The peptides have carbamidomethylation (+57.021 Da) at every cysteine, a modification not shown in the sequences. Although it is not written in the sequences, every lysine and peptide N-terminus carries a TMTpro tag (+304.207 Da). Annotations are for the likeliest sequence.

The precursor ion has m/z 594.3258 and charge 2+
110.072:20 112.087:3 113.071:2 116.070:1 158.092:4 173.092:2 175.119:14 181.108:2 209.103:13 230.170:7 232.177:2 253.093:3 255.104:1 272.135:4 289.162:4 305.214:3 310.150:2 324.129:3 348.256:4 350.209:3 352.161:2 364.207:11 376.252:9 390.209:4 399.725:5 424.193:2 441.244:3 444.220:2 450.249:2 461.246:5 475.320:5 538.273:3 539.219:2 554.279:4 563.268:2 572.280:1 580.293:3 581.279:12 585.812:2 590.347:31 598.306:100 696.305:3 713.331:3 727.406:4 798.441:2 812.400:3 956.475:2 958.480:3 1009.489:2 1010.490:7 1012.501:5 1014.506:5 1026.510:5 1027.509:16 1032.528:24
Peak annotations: 175.12 -> y1 +R, 289.16 -> y2 +N, 390.21 -> y3 +T, 461.25 -> y4 +A, 598.31 -> y5 +H, 713.33 -> y6 +D, 812.40 -> y7 +V, 376.25 -> b1 +A, 475.32 -> b2 +V, 590.35 -> b3 +D, 727.41 -> b4 +H, 364.21 -> b4^2+, 798.44 -> b5 +A, 399.73 -> b5^2+, 450.25 -> b6^2+ +T, 158.09 -> y1-NH3, 272.14 -> y2-NH3, 444.22 -> y4-NH3, 580.29 -> y5-H2O, 581.28 -> y5-NH3, 696.31 -> y6-NH3, 441.24 -> b6-H2O^2+, 348.26 -> a1, 585.81 -> p-NH3^2+, 173.09 -> internal-AT, 181.11 -> internal-HA-CO, 209.10 -> internal-HA, 253.09 -> internal-DH, 310.15 -> internal-HAT, 324.13 -> internal-DHA, 352.16 -> internal-VDH, 424.19 -> internal-HATN, 110.07 -> immonium H, 112.09 -> immonium R-NH3, 305.21 -> intact tag
Rank 1: AVDHATNR 99%
PTMs: only the fixed ones | Formula: C43[13C]7H83N15[15N]2O16 | Calculated monoisotopic mass: 1186.6379 Da | Intensity explained: 75% | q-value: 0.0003 | Protein match: Very long-chain specific acyl-CoA dehydrogenase, mitochondrial (ACADVL, P49748) | Residues: 359-366 | Organism: Homo sapiens | Precursor neutral mass: 1186.637 Da | Residues the ladder does not order: none

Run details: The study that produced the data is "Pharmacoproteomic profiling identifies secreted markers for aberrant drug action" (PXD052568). Organism: Homo sapiens. Sample details: strain: HepaRG. Cleaved with trypsin.